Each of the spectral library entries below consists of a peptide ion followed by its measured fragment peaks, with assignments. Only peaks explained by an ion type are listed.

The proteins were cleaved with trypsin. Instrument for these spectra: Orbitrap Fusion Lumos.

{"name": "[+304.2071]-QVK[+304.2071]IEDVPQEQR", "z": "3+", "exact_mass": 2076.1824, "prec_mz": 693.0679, "masses": [175.119, 303.177, 305.214, 433.273, 482.825, 532.340, 539.368, 603.888, 640.304, 657.330, 661.402, 687.063, 710.935, 756.399, 773.432, 822.965, 871.422, 888.012, 1000.477, 1113.553], "heights": [14, 32, 9, 23, 17, 9, 9, 7, 9, 40, 72, 7, 30, 100, 8, 13, 14, 9, 13, 17], "annotation": ["y1+", "y2+", "tag ion", "b1+", "b3++", "b2+", "b4++", "b5++", "y5-NH3+", "y5+", "b6++", "p-H2O+++", "b7++", "y6+", "y10++", "y11++", "y7+", "b10++", "y8+", "y9+"]}
Estimated probability: 99%

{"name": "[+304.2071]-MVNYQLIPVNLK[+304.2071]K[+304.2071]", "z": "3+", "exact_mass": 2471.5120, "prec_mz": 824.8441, "masses": [136.075, 292.128, 305.214, 436.255, 451.319, 535.323, 555.877, 649.365, 653.938, 784.429, 812.427, 856.556, 883.622, 940.487, 1053.570, 1110.747, 1166.654, 1167.657, 1306.868], "heights": [30, 13, 20, 58, 46, 43, 15, 97, 86, 12, 48, 17, 19, 81, 72, 21, 39, 39, 100], "annotation": ["imm(Y)", "internal YQ", "tag ion", "b1+", "y1+", "b2+", "y4++", "b3+", "y6++", "a4+", "b4+", "internal PVNLK[+304.2071]", "y2+", "b5+", "b6+", "y4+", "b7+", "b7+ isotope", "y6+"]}
Estimated probability: 99%

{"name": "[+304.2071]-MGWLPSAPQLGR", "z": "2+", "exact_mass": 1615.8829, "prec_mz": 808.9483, "masses": [226.118, 232.140, 305.214, 339.202, 408.259, 436.255, 493.275, 553.306, 570.334, 624.343, 651.359, 679.354, 728.401, 764.442, 792.439, 799.943, 825.456, 938.543, 1047.562, 1124.621, 1181.640], "heights": [9, 5, 14, 8, 15, 34, 25, 14, 17, 6, 33, 54, 7, 11, 63, 7, 100, 31, 19, 11, 51], "annotation": ["internal PQ", "y2+", "tag ion", "internal PQL", "a1+", "b1+", "b2+", "y5-NH3+", "y5+", "y6-NH3+", "a3+", "b3+", "y7+", "a4+", "b4+", "p-H2O++", "y8+", "y9+", "b7+", "y10+", "y11+"]}
Estimated probability: 99%

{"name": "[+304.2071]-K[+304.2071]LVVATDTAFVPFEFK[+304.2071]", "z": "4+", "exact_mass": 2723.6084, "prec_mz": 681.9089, "masses": [120.081, 217.133, 245.128, 305.214, 374.170, 425.805, 451.320, 475.338, 486.279, 524.872, 560.391, 598.388, 610.914, 668.428, 709.946, 718.952, 727.430, 745.464, 754.470, 828.004, 874.499, 971.551], "heights": [37, 25, 18, 9, 17, 6, 38, 32, 25, 45, 42, 50, 21, 64, 36, 65, 36, 54, 100, 24, 18, 51], "annotation": ["imm(F)", "internal PF-CO", "internal PF", "tag ion", "internal PFE", "b2++", "y1+", "b3++", "y5++", "b4++", "b5++", "y2+", "b6++", "b7++", "b8-H2O++", "b8++", "y3+", "b9-H2O++", "b9++", "b10++", "y4+", "y5+"]}
Estimated probability: 99%

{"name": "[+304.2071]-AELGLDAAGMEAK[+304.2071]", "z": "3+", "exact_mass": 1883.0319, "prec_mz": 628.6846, "masses": [229.118, 286.140, 305.214, 451.320, 505.295, 522.357, 618.378, 651.400, 657.388, 675.401, 788.485, 839.462, 903.507, 1102.606], "heights": [16, 22, 20, 100, 38, 80, 56, 37, 21, 63, 31, 35, 56, 25], "annotation": ["internal LD", "internal GLD", "tag ion", "y1+", "b2+", "y2+", "b3+", "y3+", "b4-H2O+", "b4+", "b5+", "y5+", "b6+", "b9+"]}
Estimated probability: 99%

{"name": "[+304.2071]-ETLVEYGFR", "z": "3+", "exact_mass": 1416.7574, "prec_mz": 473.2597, "masses": [136.075, 379.206, 434.258, 517.293, 535.304, 542.271, 648.388, 671.314, 770.379], "heights": [35, 41, 52, 41, 91, 90, 100, 91, 54], "annotation": ["imm(Y)", "y3+", "b1+", "b2-H2O+", "b2+", "y4+", "b3+", "y5+", "y6+"]}
Estimated probability: 99%